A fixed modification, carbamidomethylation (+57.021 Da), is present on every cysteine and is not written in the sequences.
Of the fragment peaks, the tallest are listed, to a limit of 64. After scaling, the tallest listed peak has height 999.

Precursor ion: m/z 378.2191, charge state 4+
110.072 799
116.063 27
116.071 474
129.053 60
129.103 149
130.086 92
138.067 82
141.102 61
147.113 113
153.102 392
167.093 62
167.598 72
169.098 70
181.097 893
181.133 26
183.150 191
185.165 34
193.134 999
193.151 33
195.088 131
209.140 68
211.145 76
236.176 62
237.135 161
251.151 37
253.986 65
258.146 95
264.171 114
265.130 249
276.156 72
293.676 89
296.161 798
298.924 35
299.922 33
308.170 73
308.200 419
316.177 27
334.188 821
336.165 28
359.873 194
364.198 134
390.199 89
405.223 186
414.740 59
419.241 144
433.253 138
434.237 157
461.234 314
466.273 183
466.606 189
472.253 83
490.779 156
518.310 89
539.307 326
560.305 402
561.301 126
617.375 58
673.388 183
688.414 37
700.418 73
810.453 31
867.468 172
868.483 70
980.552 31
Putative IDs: {"PVHVPLGHIVANEK": "99%"}
PTMs: none | Elemental formula: C69H112N20O18 | Calculated monoisotopic mass: 1508.8463 Da | Precursor error: +0.6 ppm | Bonds covered: 11 of 13 | Taxon: Homo sapiens | Order not fixed by the main ion series: P1-H3
Fragment matches:
| m/z | ion |
|---|---|
| 110.072 | Imm-H |
| 129.103 | y1-H2O |
| 130.086 | y1-NH3 |
| 147.113 | y1 |
| 167.598 | b3^2 |
| 258.146 | y2-H2O |
| 276.156 | y2 |
| 308.170 | internal-LGH |
| 316.177 | b3-H2O |
| 334.188 | b3 |
| 359.873 | y10^3 |
| 390.199 | y3 |
| 405.223 | internal-PLGH |
| 419.241 | b8^2 |
| 433.253 | b4 |
| 434.237 | y8^2 |
| 461.234 | y4 |
| 490.779 | y9^2 |
| 518.310 | internal-PLGHI |
| 539.307 | y10^2 |
| 560.305 | y5 |
| 617.375 | internal-PLGHIV |
| 673.388 | y6 |
| 700.418 | b7 |
| 810.453 | y7 |
| 867.468 | y8 |
| 980.552 | y9 |

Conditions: The sample was taken from Homo sapiens. Fragmentation used: HCD.